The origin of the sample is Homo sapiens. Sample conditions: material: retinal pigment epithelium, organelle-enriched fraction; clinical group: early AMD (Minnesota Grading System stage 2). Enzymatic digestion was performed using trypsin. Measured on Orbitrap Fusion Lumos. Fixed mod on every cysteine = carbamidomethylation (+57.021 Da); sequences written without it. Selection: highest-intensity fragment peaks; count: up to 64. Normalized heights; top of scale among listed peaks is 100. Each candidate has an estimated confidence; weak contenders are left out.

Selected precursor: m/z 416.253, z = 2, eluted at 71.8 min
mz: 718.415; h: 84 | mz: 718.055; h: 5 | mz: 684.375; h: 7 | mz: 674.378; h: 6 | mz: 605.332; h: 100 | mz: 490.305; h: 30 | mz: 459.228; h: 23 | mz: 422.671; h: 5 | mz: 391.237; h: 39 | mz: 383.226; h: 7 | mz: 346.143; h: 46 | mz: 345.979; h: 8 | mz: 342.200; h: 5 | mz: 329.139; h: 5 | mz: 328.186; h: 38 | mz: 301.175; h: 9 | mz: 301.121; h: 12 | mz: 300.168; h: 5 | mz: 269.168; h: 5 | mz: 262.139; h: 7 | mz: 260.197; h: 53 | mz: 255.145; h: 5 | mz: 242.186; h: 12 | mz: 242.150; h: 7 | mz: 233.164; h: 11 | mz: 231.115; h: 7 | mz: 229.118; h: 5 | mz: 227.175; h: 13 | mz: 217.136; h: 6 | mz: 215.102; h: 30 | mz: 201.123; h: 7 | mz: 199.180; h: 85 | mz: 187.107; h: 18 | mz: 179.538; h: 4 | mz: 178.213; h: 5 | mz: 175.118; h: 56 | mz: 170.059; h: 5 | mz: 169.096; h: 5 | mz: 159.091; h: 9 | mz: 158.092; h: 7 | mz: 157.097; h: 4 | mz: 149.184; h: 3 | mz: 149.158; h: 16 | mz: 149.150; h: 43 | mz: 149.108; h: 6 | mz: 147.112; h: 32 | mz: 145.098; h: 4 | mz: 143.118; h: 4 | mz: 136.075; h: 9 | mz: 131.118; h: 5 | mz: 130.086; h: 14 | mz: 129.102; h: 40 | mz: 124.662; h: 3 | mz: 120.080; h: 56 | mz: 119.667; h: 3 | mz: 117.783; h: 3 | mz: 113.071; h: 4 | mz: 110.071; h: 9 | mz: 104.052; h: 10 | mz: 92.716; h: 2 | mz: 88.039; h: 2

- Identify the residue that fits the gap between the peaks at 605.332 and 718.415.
  The gap comes to 113.083. The residue that fits is leucine or isoleucine (L/I), residue mass 113.084.

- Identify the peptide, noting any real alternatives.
  1) ILDVMLK (almost certain)

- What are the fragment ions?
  [(88.039, "imm D"), (104.052, "imm M"), (129.102, "y1-H2O+"), (130.086, "y1-NH3+"), (147.112, "y1+"), (187.107, "internal-DV-CO"), (199.180, "a2+"), (201.123, "internal-LD-CO"), (215.102, "internal-DV"), (227.175, "b2+"), (229.118, "internal-LD"), (231.115, "internal-VM"), (242.186, "y2-H2O+"), (260.197, "y2+"), (328.186, "internal-LDV"), (342.200, "b3+"), (346.143, "internal-DVM"), (391.237, "y3+"), (459.228, "internal-LDVM"), (490.305, "y4+"), (605.332, "y5+"), (718.415, "y6+")]

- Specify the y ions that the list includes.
  y1, y2, y3, y4, y5 and y6.